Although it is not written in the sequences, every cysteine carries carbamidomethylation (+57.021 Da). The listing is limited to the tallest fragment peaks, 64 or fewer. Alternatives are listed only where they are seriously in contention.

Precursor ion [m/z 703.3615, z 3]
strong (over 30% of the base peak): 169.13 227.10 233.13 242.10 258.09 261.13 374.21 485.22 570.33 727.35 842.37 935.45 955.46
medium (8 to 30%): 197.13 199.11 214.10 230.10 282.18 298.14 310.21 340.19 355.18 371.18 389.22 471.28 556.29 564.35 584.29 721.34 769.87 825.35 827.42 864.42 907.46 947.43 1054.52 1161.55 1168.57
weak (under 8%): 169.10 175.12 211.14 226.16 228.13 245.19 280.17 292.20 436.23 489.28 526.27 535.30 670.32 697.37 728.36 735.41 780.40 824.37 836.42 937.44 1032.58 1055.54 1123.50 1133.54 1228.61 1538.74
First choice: M[+15.9949]ILPVPCLNVIN[+0.9840]GGSHAGNK - secure, 99%
Formula: C90H150N26O28S2 | Matched intensity: 61% | Cleavages seen: 12 of 19 | Species: Plasmodium berghei | Precursor neutral mass: 2107.063 Da | Stretches of unproven order: M1-I2, P4-V5, N9-V10, G14-S15, A17-K20
Fragment assignments:
842.37	y9
374.21	b3
233.13	a2
955.46	y10
261.13	b2
727.35	y8
485.22	PCLN internal
570.33	b5
258.09	PC internal
584.29	PCLNV internal
310.21	b3-64
197.13	b2-64
371.18	PCL internal
769.87	y15^2+
825.35	y9-17
721.34	y14^2+
1168.57	y12
389.22	y4
230.10	PC-28 internal
827.42	b7
1538.74	y15
526.27	y5
228.13	LN internal
670.32	y7
937.44	y10-18
211.14	LP internal
697.37	PCLNVI internal
824.37	y9-18

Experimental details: Proteolysis: trypsin. The mass spectrometer used for acquisition was Q Exactive Plus.